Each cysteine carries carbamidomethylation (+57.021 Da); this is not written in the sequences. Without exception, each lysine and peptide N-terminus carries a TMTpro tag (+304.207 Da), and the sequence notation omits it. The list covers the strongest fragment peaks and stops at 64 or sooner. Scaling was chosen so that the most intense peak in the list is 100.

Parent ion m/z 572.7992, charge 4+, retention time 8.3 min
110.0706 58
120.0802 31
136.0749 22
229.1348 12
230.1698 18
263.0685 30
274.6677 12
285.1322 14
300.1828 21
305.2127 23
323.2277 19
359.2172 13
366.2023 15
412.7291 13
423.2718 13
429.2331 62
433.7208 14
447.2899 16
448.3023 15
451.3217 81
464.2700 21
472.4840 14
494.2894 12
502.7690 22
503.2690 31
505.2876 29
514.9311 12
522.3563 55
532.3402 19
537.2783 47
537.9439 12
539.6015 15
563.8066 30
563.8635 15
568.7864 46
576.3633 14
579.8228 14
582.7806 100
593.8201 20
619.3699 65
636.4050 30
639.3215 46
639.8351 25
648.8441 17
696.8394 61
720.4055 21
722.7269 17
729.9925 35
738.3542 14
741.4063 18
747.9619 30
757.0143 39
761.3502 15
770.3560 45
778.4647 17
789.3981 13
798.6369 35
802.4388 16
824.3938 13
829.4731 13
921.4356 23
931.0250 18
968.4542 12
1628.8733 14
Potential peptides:
#1 AALCHFCIDM[Oxidation]LNAK [99%]
Modified residues: oxidation on M10
Elemental formula: C87[13C]14H164N22[15N]4O27S3
Precursor mass error: -4.2 ppm
Intensity explained: 46%
Cleavages seen: 11 of 13
Protein: Alpha-soluble NSF attachment protein (NAPA, P54920)
Organism: Homo sapiens
Observed mass: 2287.168 Da
Residues the ladder does not order: A1-A2, L3-C4
Assigned peaks: {"b7 2+": 582.7806, "y1": 451.3217, "y3-NH3": 619.3699, "b5 2+": 429.2331, "b9 2+": 696.8394, "imm. H": 110.0706, "y2": 522.3563, "b8 2+": 639.3215, "b10 2+": 770.3560, "imm. F": 120.0802, "y3": 636.4050, "internal DM[Oxidation]": 263.0685, "cleaved tag": 305.2127, "b6 2+": 502.7690, "b4": 720.4055, "b2": 447.2899, "b10-H2O 2+": 761.3502, "internal HF": 285.1322}

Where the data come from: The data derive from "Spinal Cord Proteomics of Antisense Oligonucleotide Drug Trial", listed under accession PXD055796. The sample analysed here came from Homo sapiens. Protein cleavage by trypsin. Instrument: Orbitrap Astral; fragmentation: HCD.